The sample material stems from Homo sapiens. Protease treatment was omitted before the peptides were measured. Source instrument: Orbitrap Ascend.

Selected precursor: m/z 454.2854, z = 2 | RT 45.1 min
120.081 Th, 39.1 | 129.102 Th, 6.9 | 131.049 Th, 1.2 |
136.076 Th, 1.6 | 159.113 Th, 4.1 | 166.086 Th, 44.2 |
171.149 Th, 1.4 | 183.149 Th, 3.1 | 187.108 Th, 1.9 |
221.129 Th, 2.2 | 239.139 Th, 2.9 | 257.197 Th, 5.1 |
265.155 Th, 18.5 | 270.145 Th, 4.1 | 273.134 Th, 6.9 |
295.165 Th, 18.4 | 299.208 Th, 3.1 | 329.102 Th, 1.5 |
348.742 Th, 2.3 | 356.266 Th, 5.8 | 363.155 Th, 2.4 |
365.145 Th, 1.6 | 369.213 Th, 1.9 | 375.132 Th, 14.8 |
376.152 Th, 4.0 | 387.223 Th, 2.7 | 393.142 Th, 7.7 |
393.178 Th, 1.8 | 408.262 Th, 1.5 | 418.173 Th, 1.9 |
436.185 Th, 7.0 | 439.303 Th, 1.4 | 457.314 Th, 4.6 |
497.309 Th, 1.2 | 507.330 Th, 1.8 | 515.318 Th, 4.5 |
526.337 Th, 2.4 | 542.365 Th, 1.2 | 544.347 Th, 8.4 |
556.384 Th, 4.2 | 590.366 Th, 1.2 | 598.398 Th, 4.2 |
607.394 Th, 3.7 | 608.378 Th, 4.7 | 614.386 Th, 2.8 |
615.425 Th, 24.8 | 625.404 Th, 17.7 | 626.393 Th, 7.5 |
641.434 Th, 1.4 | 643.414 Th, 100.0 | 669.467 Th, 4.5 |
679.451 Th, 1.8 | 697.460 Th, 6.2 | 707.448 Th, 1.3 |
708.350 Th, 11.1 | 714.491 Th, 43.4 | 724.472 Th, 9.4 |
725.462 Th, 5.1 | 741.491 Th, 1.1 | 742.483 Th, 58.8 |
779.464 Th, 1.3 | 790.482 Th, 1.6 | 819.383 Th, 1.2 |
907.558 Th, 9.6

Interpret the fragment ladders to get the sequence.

Precursor m/z 454.2854, charge 2+, neutral mass 906.556 Da.

With water plus a proton (19.018) as the starting point, the y ladder from the C-terminus reads:
y1 166.086: +147.068 = F
y2 265.155: +99.069 = V
y? 779.464: +514.309 = a stretch that the mass alone does not identify
From the last y ion to the intact peptide (MH+): 128.10 = K

With a proton (1.007) as the starting point, the b ladder from the N-terminus reads:
b2 257.197: +256.190 = a mass that would fit K + K
b3 356.266: +99.069 = V
b4 457.314: +101.048 = T
b5 544.347: +87.033 = S
b6 643.414: +99.067 = V
b7 742.483: +99.069 = V
Delta (MH+ - H2O - last b): 147.07 = F

From b 257.197, y 779.464 and the neutral mass: 128.09 = K

So the match is KKVTSVVF, and its mass works out to 906.554 Da.

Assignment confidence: 99%
Annotation: y1 (166.086); y2 (265.155); y7 (779.464); b2 (257.197); b3 (356.266); b4 (457.314); b5 (544.347); b6 (643.414); b7 (742.483); b4-H2O (439.303); b5-H2O (526.337); b6-H2O (625.404); b6-NH3 (626.393); b7-H2O (724.472); b7-NH3 (725.462); a7 (714.491); precursor (907.558); internal SV-CO (159.113); internal SV (187.108); internal VTSV (387.223); immonium F (120.081)